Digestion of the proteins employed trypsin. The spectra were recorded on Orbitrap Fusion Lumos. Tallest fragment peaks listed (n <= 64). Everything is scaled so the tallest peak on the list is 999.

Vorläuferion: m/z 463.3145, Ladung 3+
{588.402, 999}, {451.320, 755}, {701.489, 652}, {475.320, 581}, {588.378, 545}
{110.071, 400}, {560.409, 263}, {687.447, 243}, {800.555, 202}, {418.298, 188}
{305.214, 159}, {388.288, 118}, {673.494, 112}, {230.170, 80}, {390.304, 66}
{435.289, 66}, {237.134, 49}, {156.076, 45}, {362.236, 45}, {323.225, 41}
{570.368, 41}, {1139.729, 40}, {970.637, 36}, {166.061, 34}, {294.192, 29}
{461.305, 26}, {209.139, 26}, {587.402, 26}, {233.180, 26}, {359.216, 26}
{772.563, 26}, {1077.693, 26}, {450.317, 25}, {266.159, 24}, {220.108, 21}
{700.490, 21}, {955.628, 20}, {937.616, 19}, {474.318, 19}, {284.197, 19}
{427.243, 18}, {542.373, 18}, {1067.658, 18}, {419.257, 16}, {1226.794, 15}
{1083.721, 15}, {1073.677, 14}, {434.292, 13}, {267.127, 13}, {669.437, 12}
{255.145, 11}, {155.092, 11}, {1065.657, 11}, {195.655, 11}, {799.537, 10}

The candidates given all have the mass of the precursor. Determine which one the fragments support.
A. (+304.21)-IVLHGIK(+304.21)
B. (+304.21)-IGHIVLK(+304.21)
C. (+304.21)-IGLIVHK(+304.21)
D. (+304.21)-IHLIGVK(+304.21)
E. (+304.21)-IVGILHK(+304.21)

C
b and y ions that find a matching peak: 4 for A, 5 for B, 10 for C, 4 for D and 6 for E.

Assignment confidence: confident
Assignments: b3 (588.402), y1 (451.320), b4 (701.489), b2 (475.320), y2 (588.378), imm H (110.071), a3 (560.409), y3 (687.447), b5 (800.555), b1 (418.298), intact tag (305.214), a4 (673.494), a1 (390.304), internal VH (237.134), y2-18 (570.368), y6 (970.637), internal VH-28 (209.139), a5 (772.563), b6 (937.616), internal GLI (284.197), y1-17 (434.292), y3-18 (669.437)